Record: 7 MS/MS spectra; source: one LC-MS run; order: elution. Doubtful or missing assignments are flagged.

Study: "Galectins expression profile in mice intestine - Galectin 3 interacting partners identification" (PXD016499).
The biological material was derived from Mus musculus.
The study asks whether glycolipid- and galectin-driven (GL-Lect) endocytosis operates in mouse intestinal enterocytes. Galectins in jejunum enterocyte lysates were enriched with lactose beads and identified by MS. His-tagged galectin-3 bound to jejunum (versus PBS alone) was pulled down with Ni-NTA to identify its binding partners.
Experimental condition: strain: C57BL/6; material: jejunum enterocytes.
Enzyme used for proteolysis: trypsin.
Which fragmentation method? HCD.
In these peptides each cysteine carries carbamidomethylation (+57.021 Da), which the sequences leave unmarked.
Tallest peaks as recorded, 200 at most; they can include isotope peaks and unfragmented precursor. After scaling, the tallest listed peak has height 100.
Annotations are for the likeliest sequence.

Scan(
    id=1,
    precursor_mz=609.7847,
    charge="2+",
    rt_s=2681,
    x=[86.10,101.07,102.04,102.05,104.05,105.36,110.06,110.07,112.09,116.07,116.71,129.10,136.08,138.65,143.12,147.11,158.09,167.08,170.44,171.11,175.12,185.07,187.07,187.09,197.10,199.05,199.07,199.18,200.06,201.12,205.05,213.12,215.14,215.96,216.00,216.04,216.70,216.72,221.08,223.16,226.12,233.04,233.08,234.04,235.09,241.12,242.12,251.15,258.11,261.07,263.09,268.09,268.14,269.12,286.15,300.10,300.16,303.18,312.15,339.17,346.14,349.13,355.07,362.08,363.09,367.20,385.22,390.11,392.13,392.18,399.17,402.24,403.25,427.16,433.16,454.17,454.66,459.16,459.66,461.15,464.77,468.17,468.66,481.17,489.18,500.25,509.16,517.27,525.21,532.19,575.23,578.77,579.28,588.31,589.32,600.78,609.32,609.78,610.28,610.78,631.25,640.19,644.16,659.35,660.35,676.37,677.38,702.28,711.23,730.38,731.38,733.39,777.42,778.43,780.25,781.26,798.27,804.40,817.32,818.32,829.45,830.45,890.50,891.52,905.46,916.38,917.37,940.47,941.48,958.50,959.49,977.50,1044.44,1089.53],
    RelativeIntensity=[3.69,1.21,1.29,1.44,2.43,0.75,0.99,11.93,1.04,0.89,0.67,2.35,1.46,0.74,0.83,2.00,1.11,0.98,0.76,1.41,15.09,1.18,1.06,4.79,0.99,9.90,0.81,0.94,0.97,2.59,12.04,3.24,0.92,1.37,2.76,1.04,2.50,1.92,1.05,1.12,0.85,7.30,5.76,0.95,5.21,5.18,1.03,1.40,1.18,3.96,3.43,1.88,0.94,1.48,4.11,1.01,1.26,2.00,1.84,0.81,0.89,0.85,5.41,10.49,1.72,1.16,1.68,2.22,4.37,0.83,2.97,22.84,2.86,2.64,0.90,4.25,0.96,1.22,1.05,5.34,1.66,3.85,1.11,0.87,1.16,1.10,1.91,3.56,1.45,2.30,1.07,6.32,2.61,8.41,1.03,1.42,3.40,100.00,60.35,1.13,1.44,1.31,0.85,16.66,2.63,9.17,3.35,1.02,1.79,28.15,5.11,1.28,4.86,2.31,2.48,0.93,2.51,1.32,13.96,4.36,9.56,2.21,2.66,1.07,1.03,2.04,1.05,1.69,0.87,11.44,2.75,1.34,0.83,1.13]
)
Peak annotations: no assignments
Assignment: not identified

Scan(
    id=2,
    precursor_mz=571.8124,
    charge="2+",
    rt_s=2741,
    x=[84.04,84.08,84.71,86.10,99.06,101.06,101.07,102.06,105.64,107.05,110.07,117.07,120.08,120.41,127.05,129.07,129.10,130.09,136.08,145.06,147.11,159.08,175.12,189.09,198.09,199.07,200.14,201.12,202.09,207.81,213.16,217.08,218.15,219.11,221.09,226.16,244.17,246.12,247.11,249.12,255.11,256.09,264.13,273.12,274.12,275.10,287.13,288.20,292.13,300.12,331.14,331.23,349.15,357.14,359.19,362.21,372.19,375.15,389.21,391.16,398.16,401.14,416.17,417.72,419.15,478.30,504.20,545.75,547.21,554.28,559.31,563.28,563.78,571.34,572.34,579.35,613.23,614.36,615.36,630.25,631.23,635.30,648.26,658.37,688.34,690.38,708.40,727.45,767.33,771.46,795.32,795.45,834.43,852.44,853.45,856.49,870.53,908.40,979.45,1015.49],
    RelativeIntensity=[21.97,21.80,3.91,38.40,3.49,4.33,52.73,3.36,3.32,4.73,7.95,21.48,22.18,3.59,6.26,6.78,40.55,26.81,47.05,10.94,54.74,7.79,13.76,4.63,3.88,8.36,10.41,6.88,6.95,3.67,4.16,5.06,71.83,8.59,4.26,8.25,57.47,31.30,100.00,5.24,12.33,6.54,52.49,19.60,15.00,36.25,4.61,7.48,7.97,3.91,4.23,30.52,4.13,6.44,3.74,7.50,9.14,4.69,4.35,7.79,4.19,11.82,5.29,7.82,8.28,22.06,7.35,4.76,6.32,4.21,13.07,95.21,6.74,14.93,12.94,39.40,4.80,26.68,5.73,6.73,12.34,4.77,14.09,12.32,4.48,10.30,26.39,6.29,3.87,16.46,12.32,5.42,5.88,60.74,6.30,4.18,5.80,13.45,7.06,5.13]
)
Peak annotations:
y1: 175.12
y2: 288.20
y5: 614.36
y6: 727.45
y7: 856.49
b2: 159.08
b3: 287.13
b4: 416.17
b4-H2O: 398.16
Imm-E-H2O: 84.04
Imm-L/I: 86.10
Imm-Q: 101.07
Imm-E: 102.06
y5 isotope: 615.36
Assignment: TGQEIP(ox)VNLR
Confidence: tentative

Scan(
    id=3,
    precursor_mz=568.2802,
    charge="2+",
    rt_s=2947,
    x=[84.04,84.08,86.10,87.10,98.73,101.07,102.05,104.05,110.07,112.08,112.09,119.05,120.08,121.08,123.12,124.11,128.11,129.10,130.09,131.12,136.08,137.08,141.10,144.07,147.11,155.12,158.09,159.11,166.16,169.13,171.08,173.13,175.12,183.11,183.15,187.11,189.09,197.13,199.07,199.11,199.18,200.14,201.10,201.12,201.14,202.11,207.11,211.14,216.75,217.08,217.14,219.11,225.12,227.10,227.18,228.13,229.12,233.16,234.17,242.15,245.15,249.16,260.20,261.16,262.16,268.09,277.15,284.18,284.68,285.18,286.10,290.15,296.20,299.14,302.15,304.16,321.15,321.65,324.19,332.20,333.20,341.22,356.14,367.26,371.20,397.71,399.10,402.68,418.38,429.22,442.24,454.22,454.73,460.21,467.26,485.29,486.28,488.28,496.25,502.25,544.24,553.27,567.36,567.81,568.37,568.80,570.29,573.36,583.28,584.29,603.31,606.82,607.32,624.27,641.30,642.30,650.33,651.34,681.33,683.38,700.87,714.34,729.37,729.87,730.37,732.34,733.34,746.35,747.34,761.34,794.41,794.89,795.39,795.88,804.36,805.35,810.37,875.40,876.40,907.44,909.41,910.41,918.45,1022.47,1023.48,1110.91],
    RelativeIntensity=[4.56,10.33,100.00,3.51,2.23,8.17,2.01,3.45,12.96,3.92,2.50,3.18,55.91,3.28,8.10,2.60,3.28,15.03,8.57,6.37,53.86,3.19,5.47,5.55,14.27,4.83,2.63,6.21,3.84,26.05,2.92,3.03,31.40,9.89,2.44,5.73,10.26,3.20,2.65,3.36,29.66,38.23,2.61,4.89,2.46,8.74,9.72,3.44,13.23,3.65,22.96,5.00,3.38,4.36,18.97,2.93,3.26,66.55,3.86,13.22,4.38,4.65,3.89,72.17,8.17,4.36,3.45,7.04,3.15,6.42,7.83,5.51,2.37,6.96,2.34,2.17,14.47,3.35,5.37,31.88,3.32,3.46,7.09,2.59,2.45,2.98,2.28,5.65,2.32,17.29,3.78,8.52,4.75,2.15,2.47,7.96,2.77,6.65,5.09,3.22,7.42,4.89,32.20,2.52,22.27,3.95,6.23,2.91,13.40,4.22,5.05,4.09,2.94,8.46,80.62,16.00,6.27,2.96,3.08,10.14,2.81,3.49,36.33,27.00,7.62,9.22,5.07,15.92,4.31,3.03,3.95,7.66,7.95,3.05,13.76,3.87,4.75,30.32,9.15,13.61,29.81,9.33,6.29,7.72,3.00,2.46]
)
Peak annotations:
y1: 175.12
y3: 429.22
y4: 544.24
y5: 641.30
y5 2+: 321.15
y6: 804.36
y6 2+: 402.68
y7: 875.40
y8: 1022.47
b2: 261.16
b3: 332.20
y1-NH3: 158.09
y5-NH3: 624.27
a2: 233.16
internal DT-CO: 189.09
internal DT-H2O: 199.07
internal DT: 217.08
internal FA: 219.11
Imm-L/I: 86.10
Imm-H: 110.07
Imm-R-NH3: 112.09
Imm-F: 120.08
Imm-Y: 136.08
Imm-L/I isotope: 87.10
Imm-F isotope: 121.08
Imm-Y isotope: 137.08
a2 isotope: 234.17
b2 isotope: 262.16
y5 2+ isotope: 321.65
b3 isotope: 333.20
y5 isotope: 642.30
y7 isotope: 876.40
y8 isotope: 1023.48
Assignment: LFAYPDTH(ox)R
Confidence: fair

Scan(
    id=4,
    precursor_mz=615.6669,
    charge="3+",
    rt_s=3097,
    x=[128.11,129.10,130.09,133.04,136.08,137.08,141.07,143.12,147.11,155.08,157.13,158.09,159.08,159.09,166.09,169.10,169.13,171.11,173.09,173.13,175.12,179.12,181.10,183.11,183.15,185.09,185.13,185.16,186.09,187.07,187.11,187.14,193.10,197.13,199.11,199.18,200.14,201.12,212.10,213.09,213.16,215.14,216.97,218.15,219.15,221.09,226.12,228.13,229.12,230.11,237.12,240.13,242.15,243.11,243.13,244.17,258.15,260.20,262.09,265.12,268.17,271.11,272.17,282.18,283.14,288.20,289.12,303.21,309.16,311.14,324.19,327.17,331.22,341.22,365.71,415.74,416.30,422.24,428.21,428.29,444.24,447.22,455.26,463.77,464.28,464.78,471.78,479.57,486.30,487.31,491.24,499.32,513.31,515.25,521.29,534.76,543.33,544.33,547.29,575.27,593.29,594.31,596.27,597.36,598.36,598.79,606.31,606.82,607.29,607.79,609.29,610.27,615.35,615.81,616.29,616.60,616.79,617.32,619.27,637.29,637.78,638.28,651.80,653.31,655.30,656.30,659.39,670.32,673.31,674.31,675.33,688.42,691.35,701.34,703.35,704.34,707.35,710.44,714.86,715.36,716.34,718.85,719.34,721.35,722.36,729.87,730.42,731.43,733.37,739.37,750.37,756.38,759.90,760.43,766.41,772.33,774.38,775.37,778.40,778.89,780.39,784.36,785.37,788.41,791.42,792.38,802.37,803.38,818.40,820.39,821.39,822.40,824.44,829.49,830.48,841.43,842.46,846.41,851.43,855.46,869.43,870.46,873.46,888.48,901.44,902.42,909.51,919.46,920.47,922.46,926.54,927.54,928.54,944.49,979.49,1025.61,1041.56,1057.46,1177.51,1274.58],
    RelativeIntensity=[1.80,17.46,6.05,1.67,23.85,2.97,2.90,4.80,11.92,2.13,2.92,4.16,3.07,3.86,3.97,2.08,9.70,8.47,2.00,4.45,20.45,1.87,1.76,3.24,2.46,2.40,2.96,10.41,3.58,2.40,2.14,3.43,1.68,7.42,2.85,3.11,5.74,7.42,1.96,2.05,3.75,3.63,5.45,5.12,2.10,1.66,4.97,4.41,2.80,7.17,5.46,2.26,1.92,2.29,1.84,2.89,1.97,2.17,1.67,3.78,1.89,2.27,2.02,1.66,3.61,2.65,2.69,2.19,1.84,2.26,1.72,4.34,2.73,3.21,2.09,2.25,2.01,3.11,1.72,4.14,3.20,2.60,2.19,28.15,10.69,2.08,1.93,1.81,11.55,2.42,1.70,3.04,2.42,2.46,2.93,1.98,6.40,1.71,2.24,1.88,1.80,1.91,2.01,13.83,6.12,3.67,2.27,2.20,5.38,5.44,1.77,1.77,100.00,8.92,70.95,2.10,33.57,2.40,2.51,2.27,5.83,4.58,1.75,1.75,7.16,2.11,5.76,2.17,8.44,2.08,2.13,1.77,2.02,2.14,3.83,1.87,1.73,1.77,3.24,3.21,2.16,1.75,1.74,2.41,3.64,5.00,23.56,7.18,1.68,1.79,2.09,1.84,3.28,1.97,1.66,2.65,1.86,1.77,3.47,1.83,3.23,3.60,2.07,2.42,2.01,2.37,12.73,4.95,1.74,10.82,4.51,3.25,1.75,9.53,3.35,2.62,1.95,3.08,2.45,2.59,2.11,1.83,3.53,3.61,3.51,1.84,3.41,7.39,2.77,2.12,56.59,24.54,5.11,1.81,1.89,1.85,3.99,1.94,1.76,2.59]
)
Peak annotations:
y1: 175.12
y2: 303.21
y6: 730.42
y6 2+: 365.71
y7: 829.49
y8: 926.54
y8 2+: 463.77
y9: 1025.61
y9 2+: 513.31
b2: 199.11
b3: 327.17
b4: 428.21
b5: 515.25
b7: 673.31
b8: 820.39
b9: 919.46
y1-NH3: 158.09
y3-NH3 2+: 200.14
y8-NH3: 909.51
y8-NH3 2+: 455.26
b2-H2O: 181.10
b3-H2O: 309.16
b7-H2O: 655.30
b8-H2O: 802.37
b9-H2O: 901.44
b9-NH3: 902.42
a2: 171.11
internal PVA: 268.17
y8 2+ isotope: 464.28
y8 2+ 2nd isotope: 464.78
b7 isotope: 674.31
y6 isotope: 731.43
b8-H2O isotope: 803.38
b8 isotope: 821.39
b9 isotope: 920.47
y8 isotope: 927.54
y8 2nd isotope: 928.54
Assignment: TPQTSGTFVPVANELKR
Confidence: firm
Error: -0.2 ppm; Intensity explained: 29%; Bond coverage: 11 of 16; Organism: Mus musculus

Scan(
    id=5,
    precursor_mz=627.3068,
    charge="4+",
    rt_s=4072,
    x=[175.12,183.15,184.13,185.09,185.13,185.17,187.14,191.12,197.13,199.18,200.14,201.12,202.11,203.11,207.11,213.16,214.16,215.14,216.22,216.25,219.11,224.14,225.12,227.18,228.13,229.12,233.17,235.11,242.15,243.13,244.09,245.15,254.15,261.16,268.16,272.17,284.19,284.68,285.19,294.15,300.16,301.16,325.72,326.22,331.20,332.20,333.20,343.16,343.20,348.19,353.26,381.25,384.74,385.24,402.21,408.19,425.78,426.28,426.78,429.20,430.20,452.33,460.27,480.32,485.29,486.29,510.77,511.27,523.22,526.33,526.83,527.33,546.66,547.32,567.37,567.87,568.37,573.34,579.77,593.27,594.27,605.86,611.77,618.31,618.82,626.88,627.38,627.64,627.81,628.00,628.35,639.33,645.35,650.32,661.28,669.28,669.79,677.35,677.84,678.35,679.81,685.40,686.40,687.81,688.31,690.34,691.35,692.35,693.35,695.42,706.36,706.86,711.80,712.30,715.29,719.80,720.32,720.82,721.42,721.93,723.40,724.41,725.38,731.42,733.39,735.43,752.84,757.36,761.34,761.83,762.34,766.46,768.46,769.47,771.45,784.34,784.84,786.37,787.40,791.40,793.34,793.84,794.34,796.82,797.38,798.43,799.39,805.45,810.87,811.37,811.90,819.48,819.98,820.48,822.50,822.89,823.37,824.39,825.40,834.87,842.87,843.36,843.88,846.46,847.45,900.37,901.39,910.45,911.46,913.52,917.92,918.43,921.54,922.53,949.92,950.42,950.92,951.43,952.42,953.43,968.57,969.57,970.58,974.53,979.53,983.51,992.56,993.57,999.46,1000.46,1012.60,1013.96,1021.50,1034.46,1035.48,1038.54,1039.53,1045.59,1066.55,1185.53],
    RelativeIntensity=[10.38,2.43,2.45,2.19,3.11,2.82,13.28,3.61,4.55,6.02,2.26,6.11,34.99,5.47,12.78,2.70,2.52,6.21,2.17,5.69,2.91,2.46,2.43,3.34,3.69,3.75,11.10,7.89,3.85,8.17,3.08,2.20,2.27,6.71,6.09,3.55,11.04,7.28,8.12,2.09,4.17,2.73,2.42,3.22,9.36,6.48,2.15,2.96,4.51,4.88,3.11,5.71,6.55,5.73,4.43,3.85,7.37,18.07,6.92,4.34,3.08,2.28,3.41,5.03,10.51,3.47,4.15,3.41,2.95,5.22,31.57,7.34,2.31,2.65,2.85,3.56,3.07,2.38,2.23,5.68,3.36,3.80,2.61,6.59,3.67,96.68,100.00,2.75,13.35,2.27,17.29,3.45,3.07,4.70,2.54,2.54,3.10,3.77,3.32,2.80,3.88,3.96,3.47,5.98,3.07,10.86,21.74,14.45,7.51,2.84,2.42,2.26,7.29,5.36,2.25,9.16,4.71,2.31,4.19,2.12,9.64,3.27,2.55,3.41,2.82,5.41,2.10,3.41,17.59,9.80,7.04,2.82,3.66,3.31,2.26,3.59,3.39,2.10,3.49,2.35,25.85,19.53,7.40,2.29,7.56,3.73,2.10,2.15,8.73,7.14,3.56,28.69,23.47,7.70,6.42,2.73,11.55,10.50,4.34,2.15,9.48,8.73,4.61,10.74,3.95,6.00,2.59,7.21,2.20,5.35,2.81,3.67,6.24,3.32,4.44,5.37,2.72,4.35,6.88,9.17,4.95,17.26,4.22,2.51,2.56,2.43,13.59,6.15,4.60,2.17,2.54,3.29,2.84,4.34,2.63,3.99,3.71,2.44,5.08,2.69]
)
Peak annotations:
y1: 175.12
y3: 460.27
y9 2+: 611.77
y10 2+: 669.28
y11 2+: 719.80
y12 2+: 793.34
y13 2+: 842.87
y15 2+: 949.92
y16 2+: 1013.96
b3: 268.16
b4: 381.25
b5: 480.32
b7: 723.40
b9: 921.54
y6-H2O 2+: 429.20
y11-CH4SO 2+: 687.81
y12-CH4SO 2+: 761.34
y12-H2O 2+: 784.34
y13-CH4SO 2+: 810.87
y15-CH4SO 2+: 917.92
b8-NH3: 805.45
a4: 353.26
y11-CH4SO 2+ isotope: 688.31
b7 isotope: 724.41
y12-CH4SO 2+ isotope: 761.83
y12-CH4SO 2+ 2nd isotope: 762.34
y12-H2O 2+ isotope: 784.84
y12 2+ isotope: 793.84
y12 2+ 2nd isotope: 794.34
y13-CH4SO 2+ isotope: 811.37
b9 isotope: 922.53
y15 2+ isotope: 950.42
y15 2+ 2nd isotope: 950.92
y15 2+ 3rd isotope: 951.43
Assignment: GPLLVQDVVFTDEM(ox)AH(ox)FDRER
Confidence: speculative

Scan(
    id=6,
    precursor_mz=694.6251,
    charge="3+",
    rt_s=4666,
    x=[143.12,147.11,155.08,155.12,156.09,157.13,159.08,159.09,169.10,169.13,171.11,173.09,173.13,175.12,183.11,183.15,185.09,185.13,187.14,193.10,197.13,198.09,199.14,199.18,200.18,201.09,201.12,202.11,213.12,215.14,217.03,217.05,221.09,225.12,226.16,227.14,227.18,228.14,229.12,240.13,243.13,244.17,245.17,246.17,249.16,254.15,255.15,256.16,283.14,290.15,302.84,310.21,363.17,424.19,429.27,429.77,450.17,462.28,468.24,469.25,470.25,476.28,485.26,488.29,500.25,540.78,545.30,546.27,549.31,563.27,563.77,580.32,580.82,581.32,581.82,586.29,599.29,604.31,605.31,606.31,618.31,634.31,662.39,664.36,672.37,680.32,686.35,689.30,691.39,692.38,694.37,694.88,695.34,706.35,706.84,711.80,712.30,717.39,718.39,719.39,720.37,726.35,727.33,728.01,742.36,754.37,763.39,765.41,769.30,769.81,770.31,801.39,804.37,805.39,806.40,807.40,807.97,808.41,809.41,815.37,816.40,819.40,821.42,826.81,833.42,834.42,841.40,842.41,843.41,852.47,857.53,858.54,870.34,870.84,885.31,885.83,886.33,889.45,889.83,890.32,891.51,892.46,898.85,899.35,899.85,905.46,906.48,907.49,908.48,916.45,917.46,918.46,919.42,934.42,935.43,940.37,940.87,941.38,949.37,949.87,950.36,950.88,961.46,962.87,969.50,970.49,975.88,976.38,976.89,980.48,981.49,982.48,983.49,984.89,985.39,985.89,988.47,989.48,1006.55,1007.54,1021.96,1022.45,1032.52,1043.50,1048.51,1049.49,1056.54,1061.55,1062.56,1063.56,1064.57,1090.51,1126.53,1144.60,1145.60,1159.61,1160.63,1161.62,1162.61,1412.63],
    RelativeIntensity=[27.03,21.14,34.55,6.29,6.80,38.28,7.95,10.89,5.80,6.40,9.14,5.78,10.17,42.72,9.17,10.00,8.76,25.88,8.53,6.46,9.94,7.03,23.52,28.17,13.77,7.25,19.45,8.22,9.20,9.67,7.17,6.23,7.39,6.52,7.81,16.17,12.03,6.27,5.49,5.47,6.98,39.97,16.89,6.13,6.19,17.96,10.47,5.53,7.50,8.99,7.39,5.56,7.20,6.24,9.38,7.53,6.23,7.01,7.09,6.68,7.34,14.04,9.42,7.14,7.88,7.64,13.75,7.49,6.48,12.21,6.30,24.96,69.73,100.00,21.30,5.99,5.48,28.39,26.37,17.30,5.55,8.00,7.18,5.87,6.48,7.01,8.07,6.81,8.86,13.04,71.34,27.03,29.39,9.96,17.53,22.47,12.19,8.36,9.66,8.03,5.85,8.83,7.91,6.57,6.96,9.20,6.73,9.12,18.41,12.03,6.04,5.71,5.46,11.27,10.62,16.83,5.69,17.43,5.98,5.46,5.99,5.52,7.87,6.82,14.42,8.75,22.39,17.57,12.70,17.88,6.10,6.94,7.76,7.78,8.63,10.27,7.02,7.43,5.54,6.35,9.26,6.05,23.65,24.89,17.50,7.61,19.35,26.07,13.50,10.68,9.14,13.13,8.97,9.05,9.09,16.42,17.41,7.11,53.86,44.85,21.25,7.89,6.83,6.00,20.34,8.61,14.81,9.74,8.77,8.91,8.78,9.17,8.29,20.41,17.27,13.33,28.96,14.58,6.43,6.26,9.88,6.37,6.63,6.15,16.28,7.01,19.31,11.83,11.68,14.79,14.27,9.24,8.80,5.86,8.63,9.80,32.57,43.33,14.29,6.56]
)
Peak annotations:
y1: 147.11
y4: 488.29
y5: 545.30
y12 2+: 711.80
y13 2+: 769.30
y14 2+: 826.81
y15 2+: 870.34
y16 2+: 898.85
y17 2+: 949.37
y18 2+: 984.89
b2: 185.13
y16-H2O 2+: 889.83
y17-H2O 2+: 940.37
y18-H2O 2+: 975.88
a2: 157.13
y12 2+ isotope: 712.30
y13 2+ isotope: 769.81
y13 2+ 2nd isotope: 770.31
y15 2+ isotope: 870.84
y16-H2O 2+ isotope: 890.32
y16 2+ isotope: 899.35
y16 2+ 2nd isotope: 899.85
y17-H2O 2+ isotope: 940.87
y17-H2O 2+ 2nd isotope: 941.38
y17 2+ isotope: 949.87
y18-H2O 2+ isotope: 976.38
y18-H2O 2+ 2nd isotope: 976.89
y18 2+ isotope: 985.39
y18 2+ 2nd isotope: 985.89
Assignment: LATGSDDNCAAFFEGPPFK, carrying a calcium ion in place of two protons (+37.947 Da) at an undetermined site
Confidence: speculative
Lower-ranked matches: LATGSDDNCAAFFEGPFPK with a calcium ion in place of two protons (+37.947 Da); the site is not settled [speculative]
The peaks leave doubt about the order of one residue pair.

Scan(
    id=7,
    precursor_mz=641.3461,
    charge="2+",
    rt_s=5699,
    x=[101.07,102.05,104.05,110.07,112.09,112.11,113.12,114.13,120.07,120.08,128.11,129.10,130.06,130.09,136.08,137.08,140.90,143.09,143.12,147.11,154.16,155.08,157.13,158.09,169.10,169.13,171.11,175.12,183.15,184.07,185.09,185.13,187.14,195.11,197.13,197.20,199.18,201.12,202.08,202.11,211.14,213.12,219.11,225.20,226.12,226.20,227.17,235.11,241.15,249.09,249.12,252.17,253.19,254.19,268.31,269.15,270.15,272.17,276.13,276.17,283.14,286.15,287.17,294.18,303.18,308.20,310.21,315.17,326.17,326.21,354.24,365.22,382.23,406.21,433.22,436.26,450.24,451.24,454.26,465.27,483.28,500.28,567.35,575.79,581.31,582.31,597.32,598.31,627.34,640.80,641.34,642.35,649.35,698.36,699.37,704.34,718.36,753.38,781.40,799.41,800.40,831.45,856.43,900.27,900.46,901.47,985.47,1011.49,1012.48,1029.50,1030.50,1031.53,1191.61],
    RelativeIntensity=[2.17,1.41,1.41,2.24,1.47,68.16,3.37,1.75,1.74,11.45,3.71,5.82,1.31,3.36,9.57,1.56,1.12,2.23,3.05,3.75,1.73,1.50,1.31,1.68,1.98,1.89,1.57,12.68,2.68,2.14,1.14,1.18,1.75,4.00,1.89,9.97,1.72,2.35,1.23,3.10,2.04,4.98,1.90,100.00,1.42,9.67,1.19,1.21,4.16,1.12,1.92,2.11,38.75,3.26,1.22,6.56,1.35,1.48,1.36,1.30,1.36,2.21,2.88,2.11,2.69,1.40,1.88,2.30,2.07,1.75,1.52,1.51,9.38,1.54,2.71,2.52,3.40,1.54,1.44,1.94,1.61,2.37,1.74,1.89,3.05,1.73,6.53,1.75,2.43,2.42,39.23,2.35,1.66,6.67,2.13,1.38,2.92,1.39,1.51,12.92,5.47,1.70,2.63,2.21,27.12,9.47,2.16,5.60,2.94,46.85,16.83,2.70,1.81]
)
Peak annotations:
y1: 175.12
y2: 303.18
y3: 450.24
y4: 597.32
y5: 698.36
y6: 799.41
y7: 900.46
y8: 1029.50
b2: 253.19
b3: 382.23
b4: 483.28
y1-NH3: 158.09
y2-NH3: 286.15
y3-NH3: 433.22
y6-H2O: 781.40
y8-H2O: 1011.49
y8-NH3: 1012.48
b4-H2O: 465.27
a1: 112.11
a2: 225.20
a3: 354.24
internal TF: 249.12
internal FQ: 276.13
Imm-Q: 101.07
Imm-E: 102.05
Imm-R-NH3: 112.09
Imm-F: 120.08
a1 isotope: 113.12
a2 isotope: 226.20
b2 isotope: 254.19
y3 isotope: 451.24
y5 isotope: 699.37
y7 isotope: 901.47
y8 isotope: 1030.50
Assignment: (+26)-ILETTTFFQR
Confidence: fair